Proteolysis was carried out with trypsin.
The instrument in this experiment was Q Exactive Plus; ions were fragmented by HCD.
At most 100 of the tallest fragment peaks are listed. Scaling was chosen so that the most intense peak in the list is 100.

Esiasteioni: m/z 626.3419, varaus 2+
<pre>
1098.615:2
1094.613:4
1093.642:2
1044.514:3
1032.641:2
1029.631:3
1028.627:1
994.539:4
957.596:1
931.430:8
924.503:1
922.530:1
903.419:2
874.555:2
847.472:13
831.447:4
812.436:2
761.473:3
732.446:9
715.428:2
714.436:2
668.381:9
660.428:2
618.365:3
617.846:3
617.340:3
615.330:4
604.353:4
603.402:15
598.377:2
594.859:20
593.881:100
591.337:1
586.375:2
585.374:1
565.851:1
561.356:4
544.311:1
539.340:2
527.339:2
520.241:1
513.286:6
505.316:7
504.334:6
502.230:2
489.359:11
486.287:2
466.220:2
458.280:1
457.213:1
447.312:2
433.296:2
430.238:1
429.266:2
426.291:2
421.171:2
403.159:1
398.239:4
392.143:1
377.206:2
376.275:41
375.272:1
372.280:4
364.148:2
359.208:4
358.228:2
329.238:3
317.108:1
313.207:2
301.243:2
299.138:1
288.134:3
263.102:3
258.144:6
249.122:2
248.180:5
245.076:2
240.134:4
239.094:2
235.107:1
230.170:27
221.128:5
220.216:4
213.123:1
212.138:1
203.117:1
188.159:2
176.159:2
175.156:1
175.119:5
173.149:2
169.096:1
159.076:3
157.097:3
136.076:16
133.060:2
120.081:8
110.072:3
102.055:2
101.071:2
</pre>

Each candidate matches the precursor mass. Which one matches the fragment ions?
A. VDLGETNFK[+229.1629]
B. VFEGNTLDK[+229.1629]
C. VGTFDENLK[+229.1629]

C = VGTFDENLK[+229.1629].

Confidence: very strong
Annotation: y1 376.275 | y2 489.359 | y3 603.402 | y4 732.446 | y5 847.472 | y6 994.539 | b2 157.097 | b3 258.144 | b5 520.241 | y3-NH3 586.375 | y4-H2O 714.436 | b3-H2O 240.134 | b5-H2O 502.230 | precursor-H2O++ 617.340 | internal TFD 364.148 | internal FDE 392.143 | internal GTFD 421.171 | imm E 102.055 | imm F 120.081 | intact tag 230.170 | precursor-H2O++ isotope 617.846